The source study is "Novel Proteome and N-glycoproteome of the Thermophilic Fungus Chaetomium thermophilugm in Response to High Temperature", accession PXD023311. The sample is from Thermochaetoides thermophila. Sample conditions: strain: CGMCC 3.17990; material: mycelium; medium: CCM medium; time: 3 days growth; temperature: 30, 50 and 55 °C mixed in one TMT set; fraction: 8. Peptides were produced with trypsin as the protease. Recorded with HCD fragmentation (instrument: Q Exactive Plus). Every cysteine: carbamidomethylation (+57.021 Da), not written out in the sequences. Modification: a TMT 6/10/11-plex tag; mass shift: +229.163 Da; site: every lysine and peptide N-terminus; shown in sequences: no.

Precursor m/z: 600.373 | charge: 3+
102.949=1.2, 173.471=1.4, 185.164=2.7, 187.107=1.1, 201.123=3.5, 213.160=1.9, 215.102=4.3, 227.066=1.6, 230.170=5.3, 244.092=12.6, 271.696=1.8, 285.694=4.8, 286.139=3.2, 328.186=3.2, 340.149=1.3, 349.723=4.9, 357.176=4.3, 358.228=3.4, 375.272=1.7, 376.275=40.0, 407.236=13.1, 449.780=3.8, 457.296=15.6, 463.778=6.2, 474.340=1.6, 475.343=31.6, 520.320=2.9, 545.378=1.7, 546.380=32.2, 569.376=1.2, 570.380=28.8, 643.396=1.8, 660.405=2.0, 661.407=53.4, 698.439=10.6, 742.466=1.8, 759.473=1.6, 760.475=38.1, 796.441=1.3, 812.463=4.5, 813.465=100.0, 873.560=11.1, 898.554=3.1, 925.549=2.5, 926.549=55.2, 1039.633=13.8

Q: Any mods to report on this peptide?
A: No.

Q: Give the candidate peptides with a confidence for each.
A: QVIQDIIVDAVK (prob. 99%)

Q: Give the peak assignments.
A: 185.164 -> internal-VI-CO, 187.107 -> internal-VD-CO, 213.160 -> internal-VI, 215.102 -> internal-VD, 230.170 -> intact tag, 244.092 -> internal-QD, 286.139 -> internal-VDA, 328.186 -> internal-IVD, 357.176 -> internal-IQD, 358.228 -> b1, 376.275 -> y1, 457.296 -> b2, 475.343 -> y2, 546.380 -> y3, 570.380 -> b3, 643.396 -> y4-H2O, 661.407 -> y4, 698.439 -> b4, 742.466 -> y5-H2O, 760.475 -> y5, 796.441 -> b5-NH3, 813.465 -> b5, 873.560 -> y6, 898.554 -> a6, 926.549 -> b6, 1039.633 -> b7

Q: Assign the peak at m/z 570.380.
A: That's b3 at m/z 570.380, in other words the first 3 residues (QVI), charge 1+.

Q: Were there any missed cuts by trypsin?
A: No site was missed.

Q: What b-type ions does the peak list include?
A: b1, b2, b3, b4, b5, b6 and b7.

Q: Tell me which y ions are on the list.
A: y1, y2, y3, y4, y5 and y6.